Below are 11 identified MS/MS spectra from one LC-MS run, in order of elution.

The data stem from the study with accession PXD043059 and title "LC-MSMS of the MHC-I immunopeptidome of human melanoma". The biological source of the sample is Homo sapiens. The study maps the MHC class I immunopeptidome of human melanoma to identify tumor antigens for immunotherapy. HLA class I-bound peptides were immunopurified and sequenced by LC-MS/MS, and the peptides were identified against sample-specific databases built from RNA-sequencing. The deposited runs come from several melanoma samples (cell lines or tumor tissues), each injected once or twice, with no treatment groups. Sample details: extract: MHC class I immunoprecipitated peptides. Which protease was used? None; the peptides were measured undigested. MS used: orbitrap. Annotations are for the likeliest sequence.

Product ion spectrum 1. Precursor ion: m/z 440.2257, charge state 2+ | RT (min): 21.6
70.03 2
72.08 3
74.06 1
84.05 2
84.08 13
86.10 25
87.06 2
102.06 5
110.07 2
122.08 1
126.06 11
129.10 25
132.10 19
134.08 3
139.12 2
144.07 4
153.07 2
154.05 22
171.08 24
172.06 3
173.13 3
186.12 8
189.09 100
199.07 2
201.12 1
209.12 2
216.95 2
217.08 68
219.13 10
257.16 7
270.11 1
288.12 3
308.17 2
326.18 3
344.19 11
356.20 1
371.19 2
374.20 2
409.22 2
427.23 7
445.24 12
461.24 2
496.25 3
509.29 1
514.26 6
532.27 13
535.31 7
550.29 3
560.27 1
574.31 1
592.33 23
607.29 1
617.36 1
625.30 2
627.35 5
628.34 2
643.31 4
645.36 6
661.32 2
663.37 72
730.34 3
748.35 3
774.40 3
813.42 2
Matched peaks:
132.10,y1 +I
219.13,y2 +S
535.31,y5 +KST
592.33,y6 +G
663.37,y7 +A
217.08,b2 +SE
288.12,b3 +A
560.27,b6 +GKS
661.32,b7 +T
748.35,b8 +S
201.12,y2-H2O
645.36,y7-H2O
774.40,y8-H2O
199.07,b2-H2O
270.11,b3-H2O
643.31,b7-H2O
730.34,b8-H2O
189.09,a2
532.27,a6
186.12,internal GK
257.16,internal AGK
344.19,internal AGKS
374.20,internal GKST
74.06,imm. T
84.05,imm. E-H2O
84.08,imm. K-NH3
86.10,imm. L/I
102.06,imm. E
Possible sequences:
- SEAGKSTSI [0.99]
Molecular formula: C35H62N10O16
Calculated mass: 878.4345 Da
Precursor error: +2.6 ppm
Intensity explained: 70%
Species: Homo sapiens

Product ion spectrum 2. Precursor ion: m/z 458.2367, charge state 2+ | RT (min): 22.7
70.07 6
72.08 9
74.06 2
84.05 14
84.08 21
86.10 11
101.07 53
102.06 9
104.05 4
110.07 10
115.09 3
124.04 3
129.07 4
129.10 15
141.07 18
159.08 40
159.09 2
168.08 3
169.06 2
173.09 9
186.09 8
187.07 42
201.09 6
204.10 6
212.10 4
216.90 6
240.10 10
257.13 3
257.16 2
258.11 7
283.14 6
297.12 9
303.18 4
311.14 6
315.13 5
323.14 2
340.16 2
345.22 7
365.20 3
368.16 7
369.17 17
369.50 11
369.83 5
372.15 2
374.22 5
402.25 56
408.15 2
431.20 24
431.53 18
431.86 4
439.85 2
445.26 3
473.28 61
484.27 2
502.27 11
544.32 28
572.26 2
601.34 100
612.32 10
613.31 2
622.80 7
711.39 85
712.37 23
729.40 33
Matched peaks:
345.22,y3 +ARV
402.25,y4 +G
473.28,y5 +A
544.32,y6 +A
601.34,y7 +G
729.40,y8 +Q
365.20,y8++
187.07,b2 +GE
315.13,b3 +Q
372.15,b4 +G
257.16,y2-NH3
712.37,y8-NH3
169.06,b2-H2O
297.12,b3-H2O
159.08,a2
129.07,internal GA
186.09,internal QG
240.10,internal EQ-H2O
257.13,internal QGA
258.11,internal EQ
72.08,imm. V
84.05,imm. E-H2O
101.07,imm. Q
102.06,imm. E
Possible sequences:
- GEQGAAGARV [0.99]
Molecular formula: C36H62N14O14
Calculated mass: 914.4570 Da
Precursor error: +2.0 ppm
Intensity explained: 59%
Species: Homo sapiens

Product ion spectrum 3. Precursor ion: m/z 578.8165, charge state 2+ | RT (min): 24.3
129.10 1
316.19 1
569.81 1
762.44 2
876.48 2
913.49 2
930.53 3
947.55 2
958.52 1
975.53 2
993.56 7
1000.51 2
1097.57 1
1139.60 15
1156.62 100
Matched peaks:
913.49,y7
1000.51,y8 +S
762.44,b6
876.48,b7 +N
975.53,b8 +V
958.52,b8-NH3
947.55,a8
569.81,precursor-H2O++
1156.62,precursor
Possible sequences:
- RSSKFRNVY [0.90]
Molecular formula: C51H81N17O14
Calculated mass: 1155.6149 Da
Precursor error: +3.1 ppm
Intensity explained: 79%
Species: Homo sapiens

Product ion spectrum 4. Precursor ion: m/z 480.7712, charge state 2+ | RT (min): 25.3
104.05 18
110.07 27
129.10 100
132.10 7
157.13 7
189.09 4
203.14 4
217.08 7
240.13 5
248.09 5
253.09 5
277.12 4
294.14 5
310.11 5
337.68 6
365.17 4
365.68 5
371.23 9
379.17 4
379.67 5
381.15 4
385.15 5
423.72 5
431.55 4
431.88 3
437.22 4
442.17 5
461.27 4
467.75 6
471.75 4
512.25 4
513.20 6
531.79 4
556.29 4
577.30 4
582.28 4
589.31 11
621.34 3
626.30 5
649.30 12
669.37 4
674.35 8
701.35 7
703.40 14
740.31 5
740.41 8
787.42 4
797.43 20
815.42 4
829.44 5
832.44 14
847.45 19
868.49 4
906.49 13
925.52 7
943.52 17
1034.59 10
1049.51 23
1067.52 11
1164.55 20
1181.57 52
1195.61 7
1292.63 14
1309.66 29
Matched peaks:
132.10,y1 +I
461.27,y5
703.40,y7 +LE
832.44,y8 +E
371.23,b3 +KEL
701.35,b7
829.44,b8 +K
815.42,y8-NH3
240.13,b2-H2O
Possible sequences:
- KELEGSGKI [0.90]
Molecular formula: C41H73N11O15
Calculated mass: 959.5288 Da
Precursor error: -1.0 ppm
Intensity explained: 10%
Species: Homo sapiens

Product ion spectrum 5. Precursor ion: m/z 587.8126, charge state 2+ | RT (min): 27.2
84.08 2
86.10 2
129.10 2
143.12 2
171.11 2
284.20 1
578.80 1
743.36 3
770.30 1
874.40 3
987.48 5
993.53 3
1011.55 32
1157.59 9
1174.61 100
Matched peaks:
171.11,b2 +AV
284.20,b3 +L
993.53,b8
743.36,y5-NH3
874.40,y6-NH3
987.48,y7-NH3
143.12,a2
578.80,precursor-H2O++
1174.61,precursor
86.10,imm. L/I
Possible sequences:
- AVLMHRERY [0.90]
Molecular formula: C51H83N17O13S
Calculated mass: 1173.6077 Da
Precursor error: +2.5 ppm
Intensity explained: 73%
Species: Homo sapiens

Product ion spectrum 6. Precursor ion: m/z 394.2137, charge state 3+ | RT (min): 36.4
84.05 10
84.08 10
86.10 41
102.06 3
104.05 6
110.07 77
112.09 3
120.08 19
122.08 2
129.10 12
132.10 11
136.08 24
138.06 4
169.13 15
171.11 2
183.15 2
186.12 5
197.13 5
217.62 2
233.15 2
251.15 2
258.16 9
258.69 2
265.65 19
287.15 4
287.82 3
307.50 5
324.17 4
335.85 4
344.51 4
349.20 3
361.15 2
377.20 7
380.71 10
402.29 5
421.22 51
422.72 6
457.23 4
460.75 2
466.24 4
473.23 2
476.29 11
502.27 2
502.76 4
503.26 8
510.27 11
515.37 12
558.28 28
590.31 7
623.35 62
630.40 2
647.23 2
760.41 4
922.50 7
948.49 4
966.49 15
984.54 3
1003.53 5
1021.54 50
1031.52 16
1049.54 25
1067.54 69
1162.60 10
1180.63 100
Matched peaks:
132.10,y1 +L
233.15,y2 +T
476.29,y4 +RS
623.35,y5 +F
760.41,y6 +H
380.71,y6++
258.16,b2 +RT
421.22,b3 +Y
558.28,b4 +H
948.49,b7 +FRS
1049.54,b8 +T
422.72,b6-NH3++
466.24,b7-NH3++
1031.52,b8-H2O
1021.54,a8
1180.63,precursor
86.10,imm. L/I
110.07,imm. H
112.09,imm. R-NH3
120.08,imm. F
136.08,imm. Y
Possible sequences:
- RTYHFRSTL [0.99]
Molecular formula: C53H81N17O14
Calculated mass: 1179.6149 Da
Precursor error: +3.7 ppm
Intensity explained: 64%
Species: Homo sapiens

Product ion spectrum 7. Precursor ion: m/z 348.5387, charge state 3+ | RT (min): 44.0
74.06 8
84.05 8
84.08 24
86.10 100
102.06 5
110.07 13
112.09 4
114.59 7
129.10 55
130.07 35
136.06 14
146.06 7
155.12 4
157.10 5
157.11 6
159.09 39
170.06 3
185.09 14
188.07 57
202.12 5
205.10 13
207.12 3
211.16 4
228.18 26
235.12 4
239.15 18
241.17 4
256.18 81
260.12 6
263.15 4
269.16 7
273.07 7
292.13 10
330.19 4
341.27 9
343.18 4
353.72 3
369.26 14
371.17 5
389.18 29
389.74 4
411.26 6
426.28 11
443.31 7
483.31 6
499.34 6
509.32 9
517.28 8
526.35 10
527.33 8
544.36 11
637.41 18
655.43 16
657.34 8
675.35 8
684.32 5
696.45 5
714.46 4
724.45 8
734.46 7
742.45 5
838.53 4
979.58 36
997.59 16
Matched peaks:
205.10,y1 +W
292.13,y2 +S
389.18,y3 +P
517.28,y4 +K
675.35,y6 +GT
256.18,b2 +RV
369.26,b3 +L
426.28,b4 +G
527.33,b5 +T
655.43,b6 +K
371.17,y3-H2O
657.34,y6-H2O
239.15,b2-NH3
509.32,b5-H2O
637.41,b6-H2O
734.46,b7-H2O
411.26,b8-H2O++
228.18,a2
341.27,a3
499.34,a5
157.10,internal PS-CO
185.09,internal PS
74.06,imm. T
84.08,imm. K-NH3
86.10,imm. L/I
112.09,imm. R-NH3
159.09,imm. W
Possible sequences:
- RVLGTKPSW [0.99]
Molecular formula: C48H78N14O12
Calculated mass: 1042.5924 Da
Precursor error: +1.8 ppm
Intensity explained: 56%
Species: Homo sapiens

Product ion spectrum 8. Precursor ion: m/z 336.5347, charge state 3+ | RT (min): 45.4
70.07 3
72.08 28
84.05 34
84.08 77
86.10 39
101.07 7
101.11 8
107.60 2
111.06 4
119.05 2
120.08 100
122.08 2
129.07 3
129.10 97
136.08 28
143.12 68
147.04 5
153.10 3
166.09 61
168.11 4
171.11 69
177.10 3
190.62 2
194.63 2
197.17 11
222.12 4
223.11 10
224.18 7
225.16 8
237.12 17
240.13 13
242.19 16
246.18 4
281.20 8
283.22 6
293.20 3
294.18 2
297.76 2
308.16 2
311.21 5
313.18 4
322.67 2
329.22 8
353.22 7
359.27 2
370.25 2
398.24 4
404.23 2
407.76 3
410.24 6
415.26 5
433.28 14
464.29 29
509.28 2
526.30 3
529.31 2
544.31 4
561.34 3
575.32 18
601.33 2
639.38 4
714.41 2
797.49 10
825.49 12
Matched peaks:
166.09,y1 +F
223.11,y2 +G
464.29,y4 +KL
242.19,b2 +KL
329.22,b3 +S
544.31,b5 +SQ
575.32,y5-NH3
224.18,b2-H2O
225.16,b2-NH3
311.21,b3-H2O
398.24,b4-H2O
526.30,b5-H2O
825.49,b8-NH3
101.11,a1
370.25,internal QKL
84.05,imm. Q-NH3
84.08,imm. K-NH3
86.10,imm. L/I
101.07,imm. Q
120.08,imm. F
Possible sequences:
- KLSSQKLGF [0.99]
Molecular formula: C46H78N12O13
Calculated mass: 1006.5811 Da
Precursor error: +1.1 ppm
Intensity explained: 49%
Species: Homo sapiens

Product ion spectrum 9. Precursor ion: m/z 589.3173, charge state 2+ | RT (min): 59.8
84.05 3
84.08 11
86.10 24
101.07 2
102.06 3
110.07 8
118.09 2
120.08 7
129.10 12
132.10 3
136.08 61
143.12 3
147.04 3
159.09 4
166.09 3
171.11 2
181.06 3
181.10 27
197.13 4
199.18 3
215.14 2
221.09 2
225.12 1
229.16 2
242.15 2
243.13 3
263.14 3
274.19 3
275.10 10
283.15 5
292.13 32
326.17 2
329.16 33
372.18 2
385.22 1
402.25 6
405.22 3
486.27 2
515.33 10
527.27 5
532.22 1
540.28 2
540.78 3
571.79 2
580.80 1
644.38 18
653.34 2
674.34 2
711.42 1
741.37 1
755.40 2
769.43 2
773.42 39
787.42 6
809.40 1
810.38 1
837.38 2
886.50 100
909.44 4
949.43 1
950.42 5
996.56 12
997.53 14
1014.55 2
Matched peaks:
118.09,y1 +V
274.19,y2 +R
402.25,y3 +Q
515.33,y4 +I
644.38,y5 +E
773.42,y6 +E
886.50,y7 +L
1014.55,y8 +Q
292.13,b2 +YQ
405.22,b3 +L
385.22,y3-NH3
755.40,y6-H2O
996.56,y8-H2O
997.53,y8-NH3
275.10,b2-NH3
580.80,precursor-NH3++
215.14,internal LE-CO
225.12,internal LE-H2O
242.15,internal QL
243.13,internal LE
372.18,internal LEE
84.05,imm. E-H2O
86.10,imm. L/I
101.07,imm. Q
102.06,imm. E
136.08,imm. Y
Possible sequences:
- YQLEEIQRV [0.99]
Molecular formula: C52H84N14O17
Calculated mass: 1176.6139 Da
Precursor error: +5.2 ppm
Intensity explained: 66%
Species: Homo sapiens

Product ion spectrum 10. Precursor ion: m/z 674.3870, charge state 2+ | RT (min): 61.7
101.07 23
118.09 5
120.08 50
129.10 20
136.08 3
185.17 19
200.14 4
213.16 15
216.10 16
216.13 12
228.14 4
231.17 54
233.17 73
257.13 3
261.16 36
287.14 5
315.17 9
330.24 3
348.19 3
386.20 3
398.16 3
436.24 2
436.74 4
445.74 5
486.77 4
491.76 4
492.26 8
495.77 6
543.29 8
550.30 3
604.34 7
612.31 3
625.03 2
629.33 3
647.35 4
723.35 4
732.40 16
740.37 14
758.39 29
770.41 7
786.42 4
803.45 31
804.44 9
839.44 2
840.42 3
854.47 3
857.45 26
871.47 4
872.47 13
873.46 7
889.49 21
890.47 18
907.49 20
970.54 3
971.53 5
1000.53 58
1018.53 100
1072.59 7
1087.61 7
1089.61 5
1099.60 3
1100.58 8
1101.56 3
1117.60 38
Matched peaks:
118.09,y1 +V
231.17,y2 +L
330.24,y3 +V
872.47,y8
1087.61,y10 +SK
261.16,b2 +FL
348.19,b3 +S
604.34,b5 +KQ
732.40,b6 +Q
803.45,b7 +A
890.47,b8 +S
445.74,b8++
1018.53,b9 +Q
1117.60,b10 +V
213.16,y2-H2O
854.47,y8-H2O
786.42,b7-NH3
873.46,b8-NH3
436.74,b8-H2O++
1000.53,b9-H2O
1099.60,b10-H2O
1100.58,b10-NH3
550.30,b10-H2O++
233.17,a2
1089.61,a10
200.14,internal QV-CO
216.10,internal SQ
216.13,internal SK
228.14,internal QV
257.13,internal QQ
287.14,internal QAS
315.17,internal SQV
386.20,internal ASQV
101.07,imm. Q
120.08,imm. F
Possible sequences:
- FLSKQQASQVLV [0.99]
Molecular formula: C61H102N16O18
Calculated mass: 1346.7558 Da
Precursor error: +2.7 ppm
Intensity explained: 73%
Species: Homo sapiens

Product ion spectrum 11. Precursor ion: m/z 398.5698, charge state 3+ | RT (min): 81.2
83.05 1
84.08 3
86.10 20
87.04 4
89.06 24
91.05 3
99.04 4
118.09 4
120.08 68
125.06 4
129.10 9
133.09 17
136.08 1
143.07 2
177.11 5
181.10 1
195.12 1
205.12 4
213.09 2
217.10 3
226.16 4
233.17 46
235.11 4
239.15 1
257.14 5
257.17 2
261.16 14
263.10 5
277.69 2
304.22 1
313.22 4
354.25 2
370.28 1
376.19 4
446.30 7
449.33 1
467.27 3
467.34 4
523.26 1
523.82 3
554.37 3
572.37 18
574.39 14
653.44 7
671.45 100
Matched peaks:
118.09,y1 +V
205.12,y2 +S
446.30,y4 +KL
574.39,y5 +K
671.45,y6 +P
467.27,y8++ +FD
523.82,y9++ +L
261.16,b2 +FL
523.26,b4 +FD
653.44,y6-H2O
233.17,a2
213.09,internal DP
226.16,internal PK
235.11,internal FD-CO
263.10,internal FD
354.25,internal PKK
370.28,internal KKL
376.19,internal LFD
554.37,internal PKKLS
84.08,imm. K-NH3
86.10,imm. L/I
120.08,imm. F
Possible sequences:
- FLFDPKKLSV [0.99]
Molecular formula: C59H92N12O14
Calculated mass: 1192.6856 Da
Precursor error: +1.7 ppm
Intensity explained: 73%
Species: Homo sapiens